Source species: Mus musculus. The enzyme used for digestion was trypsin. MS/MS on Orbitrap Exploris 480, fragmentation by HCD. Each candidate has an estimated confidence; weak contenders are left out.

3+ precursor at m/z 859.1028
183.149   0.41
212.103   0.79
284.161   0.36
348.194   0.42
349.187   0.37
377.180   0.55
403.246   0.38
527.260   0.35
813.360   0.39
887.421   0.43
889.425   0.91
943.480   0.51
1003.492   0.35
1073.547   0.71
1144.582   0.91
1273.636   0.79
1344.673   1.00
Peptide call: GTAFVTLLNGEQAEAAINTFHQSR [high, 90%]
Modifications: none | Error: +1.5 ppm | Explained intensity: 66% | Bonds covered: 7 of 23 | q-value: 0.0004 | Source protein: Ribonucleoprotein PTB-binding 1 (Raver1, Q9CW46) | Location: 94-117 | Precursor neutral mass: 2574.287 Da
Annotated peaks:
- 212.103: b3-H2O
- 349.187: a4
- 377.180: b4
- 527.260: y4
- 889.425: y7
- 1073.547: y9
- 1144.582: y10
- 1273.636: y11
- 1344.673: y12